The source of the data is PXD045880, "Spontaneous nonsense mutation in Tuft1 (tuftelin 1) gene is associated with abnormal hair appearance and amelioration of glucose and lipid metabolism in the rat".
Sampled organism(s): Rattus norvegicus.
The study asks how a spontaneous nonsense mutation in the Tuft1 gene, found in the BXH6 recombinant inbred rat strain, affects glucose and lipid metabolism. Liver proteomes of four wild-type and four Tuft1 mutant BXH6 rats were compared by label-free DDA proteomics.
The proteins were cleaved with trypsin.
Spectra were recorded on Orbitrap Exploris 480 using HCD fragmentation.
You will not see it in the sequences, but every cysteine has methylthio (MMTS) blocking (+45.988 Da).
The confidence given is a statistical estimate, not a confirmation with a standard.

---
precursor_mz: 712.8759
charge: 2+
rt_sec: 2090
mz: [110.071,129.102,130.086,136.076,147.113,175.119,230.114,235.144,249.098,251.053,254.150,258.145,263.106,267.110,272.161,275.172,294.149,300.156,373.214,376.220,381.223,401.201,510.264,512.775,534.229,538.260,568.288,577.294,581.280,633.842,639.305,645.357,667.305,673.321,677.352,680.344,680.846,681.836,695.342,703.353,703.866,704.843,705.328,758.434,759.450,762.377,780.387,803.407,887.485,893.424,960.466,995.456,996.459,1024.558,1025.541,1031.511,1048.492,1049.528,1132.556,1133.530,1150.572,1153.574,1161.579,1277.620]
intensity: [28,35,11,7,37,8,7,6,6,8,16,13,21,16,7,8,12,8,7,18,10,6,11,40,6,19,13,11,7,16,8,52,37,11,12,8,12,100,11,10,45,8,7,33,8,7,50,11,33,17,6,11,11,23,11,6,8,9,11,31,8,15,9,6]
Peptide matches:
* ASIEHELPTATQK - 0.99
PTMs: none | Theoretical neutral mass: 1423.7307 Da | Precursor mass error: +4.6 ppm | Explained intensity: 63% | Backbone bonds with an ion: 10 of 12 | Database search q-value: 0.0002 | From protein: Protein phosphatase 1 regulatory subunit 21 (Ppp1r21, F1LYZ8) | Measured neutral mass: 1423.737 Da
Fragment matches: Imm-H = 110.071; y1-H2O = 129.102; y1-NH3 = 130.086; y1 = 147.113; TQ internal = 230.114; EH-H2O internal = 249.098; b3-H2O = 254.150; y2-NH3 = 258.145; EH internal = 267.110; b3 = 272.161; y2 = 275.172; y3 = 376.220; b4 = 401.201; a5 = 510.264; y9 2+ = 512.775; b5 = 538.260; y10-H2O 2+ = 568.288; y10 2+ = 577.294; y11 2+ = 633.842; a6 = 639.305; y6 = 645.357; b6 = 667.305; y12 2+ = 677.352; p-H2O 2+ = 703.866; y7 = 758.434; b7-H2O = 762.377; b7 = 780.387; y8 = 887.485; b9-H2O = 960.466; y9 = 1024.558; b10-H2O = 1031.511; b10 = 1049.528; b11-H2O = 1132.556; b11 = 1150.572; y10 = 1153.574